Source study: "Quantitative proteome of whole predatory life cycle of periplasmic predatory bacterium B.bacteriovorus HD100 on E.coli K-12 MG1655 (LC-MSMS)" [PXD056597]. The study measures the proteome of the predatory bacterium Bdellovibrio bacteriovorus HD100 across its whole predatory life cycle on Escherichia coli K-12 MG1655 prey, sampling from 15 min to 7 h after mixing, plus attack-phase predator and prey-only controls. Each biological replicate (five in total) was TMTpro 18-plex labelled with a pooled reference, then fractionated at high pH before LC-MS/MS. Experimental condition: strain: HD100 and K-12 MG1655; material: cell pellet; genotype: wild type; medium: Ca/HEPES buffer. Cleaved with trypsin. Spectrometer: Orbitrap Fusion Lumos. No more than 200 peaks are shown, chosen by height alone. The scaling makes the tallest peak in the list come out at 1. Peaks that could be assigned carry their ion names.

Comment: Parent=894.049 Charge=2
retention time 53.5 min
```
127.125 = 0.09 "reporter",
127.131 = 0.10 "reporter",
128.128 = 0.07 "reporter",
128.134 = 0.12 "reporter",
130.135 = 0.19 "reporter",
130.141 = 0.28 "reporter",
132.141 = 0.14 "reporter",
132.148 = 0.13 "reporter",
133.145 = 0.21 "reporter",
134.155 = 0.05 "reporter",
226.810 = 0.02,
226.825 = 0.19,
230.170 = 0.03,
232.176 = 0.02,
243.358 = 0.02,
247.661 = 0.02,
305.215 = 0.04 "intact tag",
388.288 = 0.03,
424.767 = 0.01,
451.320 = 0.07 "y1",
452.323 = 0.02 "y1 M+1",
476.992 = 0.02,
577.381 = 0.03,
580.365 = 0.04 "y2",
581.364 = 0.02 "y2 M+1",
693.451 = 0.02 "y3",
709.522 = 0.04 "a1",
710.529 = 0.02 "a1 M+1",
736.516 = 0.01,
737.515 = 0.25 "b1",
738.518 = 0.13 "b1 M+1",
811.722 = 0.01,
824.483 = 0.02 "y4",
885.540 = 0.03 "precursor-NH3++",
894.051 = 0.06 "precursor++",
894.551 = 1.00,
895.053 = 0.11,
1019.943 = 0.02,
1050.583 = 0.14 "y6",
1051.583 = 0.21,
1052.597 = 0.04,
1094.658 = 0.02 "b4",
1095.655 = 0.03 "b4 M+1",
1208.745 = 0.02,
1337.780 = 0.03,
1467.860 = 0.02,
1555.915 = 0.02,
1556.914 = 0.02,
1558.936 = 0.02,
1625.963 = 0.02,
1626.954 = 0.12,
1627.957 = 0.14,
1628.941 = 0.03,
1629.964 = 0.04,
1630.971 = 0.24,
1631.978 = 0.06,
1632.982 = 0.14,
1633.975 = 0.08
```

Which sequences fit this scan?
[TMTpro]-K[TMTpro]PEMIEK[TMTpro] (prob. 0.98)

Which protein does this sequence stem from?
Elongation factor Ts (tsf, P61331), residues 227 to 233.

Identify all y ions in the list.
y1, y2, y3, y4 and y6.

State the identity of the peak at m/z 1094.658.
The peak at m/z 1094.658 comes from b4, that is, the first 4 residues (KPEM), charge 1+.

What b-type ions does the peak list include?
b1 and b4.